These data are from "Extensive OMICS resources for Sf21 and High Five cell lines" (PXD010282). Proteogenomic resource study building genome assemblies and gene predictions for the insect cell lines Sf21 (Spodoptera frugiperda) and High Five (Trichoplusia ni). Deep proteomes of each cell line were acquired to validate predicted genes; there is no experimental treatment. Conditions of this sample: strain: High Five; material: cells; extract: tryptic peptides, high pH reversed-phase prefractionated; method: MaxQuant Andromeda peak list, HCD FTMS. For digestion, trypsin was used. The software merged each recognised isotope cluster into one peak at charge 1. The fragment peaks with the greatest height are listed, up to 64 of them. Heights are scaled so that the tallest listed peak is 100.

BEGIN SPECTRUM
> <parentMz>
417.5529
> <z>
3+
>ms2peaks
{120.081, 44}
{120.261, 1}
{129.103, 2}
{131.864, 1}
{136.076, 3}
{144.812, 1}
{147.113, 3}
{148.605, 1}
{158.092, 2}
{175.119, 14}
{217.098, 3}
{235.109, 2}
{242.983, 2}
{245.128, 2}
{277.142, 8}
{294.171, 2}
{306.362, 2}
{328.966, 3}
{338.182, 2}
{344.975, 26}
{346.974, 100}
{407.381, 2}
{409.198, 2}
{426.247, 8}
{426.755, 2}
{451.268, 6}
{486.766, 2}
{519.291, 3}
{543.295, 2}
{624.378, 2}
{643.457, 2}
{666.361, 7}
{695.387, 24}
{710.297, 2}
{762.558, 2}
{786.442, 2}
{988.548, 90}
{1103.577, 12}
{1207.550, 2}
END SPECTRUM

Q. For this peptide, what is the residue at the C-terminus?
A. Arginine, written R.

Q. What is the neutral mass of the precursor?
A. With 1.00728 as the proton mass, (m/z − 1.00728) × 3 = 1249.637 Da.

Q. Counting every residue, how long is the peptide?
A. Peptide length = 9 residues.

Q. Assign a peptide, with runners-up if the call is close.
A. FDHRPFLYR, probability 0.99

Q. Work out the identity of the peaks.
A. y1 175.12, y2 338.18, y3 451.27, y5 695.39, y6++ 426.25, y7 988.55, y8 1103.58, y1-NH3 158.09, a2 235.11, int. PF 245.13, imm. F 120.08, imm. Y 136.08

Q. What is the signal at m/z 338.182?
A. At m/z 338.182: y2, corresponding to the last 2 residues (YR), charge 1+.

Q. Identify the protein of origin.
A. Glutamine-dependent NAD(+) synthetase (SFRICE_014574, A0A2H1WA98, Spodoptera frugiperda), residues 669 to 677; it is shared, with other genes numbering 3.

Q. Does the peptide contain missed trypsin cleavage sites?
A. Zero missed sites.